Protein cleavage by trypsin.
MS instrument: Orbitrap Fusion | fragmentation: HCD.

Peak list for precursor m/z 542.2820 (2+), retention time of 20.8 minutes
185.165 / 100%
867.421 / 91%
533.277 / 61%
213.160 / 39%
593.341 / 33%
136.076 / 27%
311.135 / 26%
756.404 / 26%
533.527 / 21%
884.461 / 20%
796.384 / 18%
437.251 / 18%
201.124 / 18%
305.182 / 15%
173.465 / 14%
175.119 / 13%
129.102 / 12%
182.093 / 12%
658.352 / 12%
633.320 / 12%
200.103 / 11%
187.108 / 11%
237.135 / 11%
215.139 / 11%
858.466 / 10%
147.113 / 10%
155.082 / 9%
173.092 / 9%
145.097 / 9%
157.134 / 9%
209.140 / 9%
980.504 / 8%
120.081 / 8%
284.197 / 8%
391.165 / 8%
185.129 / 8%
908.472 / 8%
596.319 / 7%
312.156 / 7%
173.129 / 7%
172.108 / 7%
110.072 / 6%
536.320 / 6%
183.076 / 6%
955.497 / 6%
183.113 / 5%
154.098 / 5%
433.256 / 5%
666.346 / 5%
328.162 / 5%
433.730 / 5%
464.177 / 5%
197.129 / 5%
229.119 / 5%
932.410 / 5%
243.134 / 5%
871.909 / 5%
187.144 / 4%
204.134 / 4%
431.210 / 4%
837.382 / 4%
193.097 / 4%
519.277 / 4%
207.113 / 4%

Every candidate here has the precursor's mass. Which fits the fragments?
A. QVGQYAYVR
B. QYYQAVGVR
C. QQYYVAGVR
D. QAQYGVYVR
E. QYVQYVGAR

QAQYGVYVR, candidate D.

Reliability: almost certain
What each peak is:
136.076 immonium Y
172.108 a2
175.119 y1
182.093 b2-H2O
183.076 b2-NH3
200.103 b2
311.135 b3-NH3
328.162 b3
437.251 y3
533.277 parent-H2O++
536.320 y4
593.341 y5
756.404 y6
884.461 y7
955.497 y8